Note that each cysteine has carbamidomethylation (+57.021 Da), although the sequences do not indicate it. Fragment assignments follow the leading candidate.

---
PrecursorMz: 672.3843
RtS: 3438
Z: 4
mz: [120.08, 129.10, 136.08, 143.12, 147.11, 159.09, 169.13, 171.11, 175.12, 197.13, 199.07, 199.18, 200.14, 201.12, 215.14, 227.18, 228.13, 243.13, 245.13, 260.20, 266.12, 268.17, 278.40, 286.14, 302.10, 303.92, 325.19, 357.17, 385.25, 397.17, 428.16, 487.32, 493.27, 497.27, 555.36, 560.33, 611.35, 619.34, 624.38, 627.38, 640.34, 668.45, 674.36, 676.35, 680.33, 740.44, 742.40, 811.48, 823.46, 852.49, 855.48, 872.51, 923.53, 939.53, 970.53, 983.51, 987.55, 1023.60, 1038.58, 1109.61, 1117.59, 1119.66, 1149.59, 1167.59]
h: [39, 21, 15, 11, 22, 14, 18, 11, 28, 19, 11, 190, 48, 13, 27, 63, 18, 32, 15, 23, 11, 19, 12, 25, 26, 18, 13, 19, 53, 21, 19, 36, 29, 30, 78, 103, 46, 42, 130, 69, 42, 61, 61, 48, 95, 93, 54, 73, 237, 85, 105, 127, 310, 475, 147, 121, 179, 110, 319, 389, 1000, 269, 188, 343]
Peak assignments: 147.11 y1 +K, 260.20 y2 +L, 487.32 y4 +QV, 624.38 y5 +H, 939.53 y8 +DTV, 1038.58 y9 +V, 1109.61 y10 +A, 1023.60 y19++, 227.18 b2 +LI, 129.10 y1-H2O, 199.18 a2, 286.14 int. DGL, 302.10 int. EDG, 357.17 int. DGLA
Interpretation: LIEDGLALLRDPSLAAVDTVHQVLK (90%)
Calculated mass: 2685.5065 Da | Explained intensity: 29% | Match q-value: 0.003 | Stretches of unproven order: E3-L6, A7-A15, D18-V20, Q22-V23

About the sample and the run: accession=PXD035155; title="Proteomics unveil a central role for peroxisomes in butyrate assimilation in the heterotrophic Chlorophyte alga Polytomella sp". Taxon: Polytomella sp. SAG 198.80. Sample details: strain: SAG 198.80; material: cells; medium: HBP medium with butyrate (1 gC/L); time: exponential growth phase. Digestion enzyme: trypsin. MS used: Q Exactive HF.